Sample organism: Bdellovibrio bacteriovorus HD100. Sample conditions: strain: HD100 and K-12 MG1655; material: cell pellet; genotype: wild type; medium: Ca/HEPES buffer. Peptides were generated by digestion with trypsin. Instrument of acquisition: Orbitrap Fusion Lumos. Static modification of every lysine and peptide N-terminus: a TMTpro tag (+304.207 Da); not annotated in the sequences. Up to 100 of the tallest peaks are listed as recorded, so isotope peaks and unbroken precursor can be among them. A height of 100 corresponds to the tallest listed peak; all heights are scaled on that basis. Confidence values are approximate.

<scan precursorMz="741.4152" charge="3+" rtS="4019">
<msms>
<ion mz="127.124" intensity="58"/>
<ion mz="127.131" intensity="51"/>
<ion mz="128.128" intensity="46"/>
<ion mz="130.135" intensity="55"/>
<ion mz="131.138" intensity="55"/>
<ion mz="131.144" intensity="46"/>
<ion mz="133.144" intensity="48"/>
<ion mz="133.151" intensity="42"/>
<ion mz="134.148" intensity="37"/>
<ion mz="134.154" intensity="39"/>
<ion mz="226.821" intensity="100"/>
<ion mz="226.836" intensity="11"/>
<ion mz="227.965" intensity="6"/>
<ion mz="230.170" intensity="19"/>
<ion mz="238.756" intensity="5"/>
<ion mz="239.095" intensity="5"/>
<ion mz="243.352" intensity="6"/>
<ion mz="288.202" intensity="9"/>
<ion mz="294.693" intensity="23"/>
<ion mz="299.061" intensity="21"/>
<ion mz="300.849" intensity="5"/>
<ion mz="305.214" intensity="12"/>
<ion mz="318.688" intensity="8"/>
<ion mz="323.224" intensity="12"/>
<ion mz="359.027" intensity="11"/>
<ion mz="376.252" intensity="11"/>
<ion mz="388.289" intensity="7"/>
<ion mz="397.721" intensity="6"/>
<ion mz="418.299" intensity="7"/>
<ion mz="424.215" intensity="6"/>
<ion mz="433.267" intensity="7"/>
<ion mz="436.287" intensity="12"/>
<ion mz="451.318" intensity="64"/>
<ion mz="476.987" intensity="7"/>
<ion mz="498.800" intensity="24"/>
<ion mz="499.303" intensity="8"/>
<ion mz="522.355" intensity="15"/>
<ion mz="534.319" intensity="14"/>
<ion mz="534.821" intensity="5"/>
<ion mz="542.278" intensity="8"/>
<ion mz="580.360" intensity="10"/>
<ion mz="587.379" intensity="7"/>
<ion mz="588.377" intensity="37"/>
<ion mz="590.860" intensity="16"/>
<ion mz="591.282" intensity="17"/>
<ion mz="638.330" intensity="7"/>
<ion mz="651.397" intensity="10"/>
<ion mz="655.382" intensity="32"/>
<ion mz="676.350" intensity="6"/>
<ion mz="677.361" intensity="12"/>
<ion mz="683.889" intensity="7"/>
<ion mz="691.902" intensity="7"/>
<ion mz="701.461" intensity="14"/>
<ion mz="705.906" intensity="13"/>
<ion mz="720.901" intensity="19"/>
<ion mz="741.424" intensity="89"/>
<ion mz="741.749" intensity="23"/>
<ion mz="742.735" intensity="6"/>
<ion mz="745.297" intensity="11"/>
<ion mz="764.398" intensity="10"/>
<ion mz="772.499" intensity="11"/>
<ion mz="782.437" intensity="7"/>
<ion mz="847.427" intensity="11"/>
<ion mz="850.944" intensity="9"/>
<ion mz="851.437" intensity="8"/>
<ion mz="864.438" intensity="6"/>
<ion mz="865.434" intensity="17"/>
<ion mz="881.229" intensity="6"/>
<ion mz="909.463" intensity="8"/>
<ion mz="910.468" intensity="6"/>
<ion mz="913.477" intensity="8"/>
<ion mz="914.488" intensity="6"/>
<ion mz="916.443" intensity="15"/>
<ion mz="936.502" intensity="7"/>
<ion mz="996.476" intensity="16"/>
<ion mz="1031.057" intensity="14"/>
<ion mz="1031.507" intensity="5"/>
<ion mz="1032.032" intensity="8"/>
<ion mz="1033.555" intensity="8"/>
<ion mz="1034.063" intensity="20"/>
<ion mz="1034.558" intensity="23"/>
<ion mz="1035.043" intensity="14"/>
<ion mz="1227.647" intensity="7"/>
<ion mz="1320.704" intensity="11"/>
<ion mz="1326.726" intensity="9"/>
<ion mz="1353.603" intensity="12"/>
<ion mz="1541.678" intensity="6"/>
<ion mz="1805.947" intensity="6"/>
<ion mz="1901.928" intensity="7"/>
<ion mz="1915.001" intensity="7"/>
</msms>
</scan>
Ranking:
1) KGSDALEMMEAK: 99%
Mods: only the fixed ones; Chemical formula: C77[13C]21H167N17[15N]6O29S2; Explained intensity: 46%; Backbone bonds with an ion: 8 of 11; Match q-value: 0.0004; Protein: HTH cro/C1-type domain-containing protein (Bd2786, Q6MJJ1); Location: 5-16; Protein's organism: Bdellovibrio bacteriovorus; Order taken from the database: K1-D4
Labelled peaks:
| m/z | ion |
|---|---|
| 127.12 | reporter |
| 127.13 | reporter |
| 128.13 | reporter |
| 130.14 | reporter |
| 131.14 | reporter |
| 131.14 | reporter |
| 133.14 | reporter |
| 133.15 | reporter |
| 134.15 | reporter |
| 134.15 | reporter |
| 305.21 | tag ion |
| 451.32 | y1 |
| 498.80 | b4 2+ |
| 499.30 | b4 2+ 13C |
| 522.36 | y2 |
| 534.32 | b5 2+ |
| 534.82 | b5 2+ 13C |
| 590.86 | b6 2+ |
| 651.40 | y3 |
| 655.38 | b7 2+ |
| 720.90 | b8 2+ |
| 782.44 | y4 |
| 850.94 | b10 2+ |
| 913.48 | y5 |
| 914.49 | y5 13C |
Apparently also in the isolation window: AWDSTMNAGDVALHK, charge 3, m/z 742.06; its peaks: y2 588.38, y3 701.46, y4 772.50, b5 865.43, b6 996.48, b10 1353.60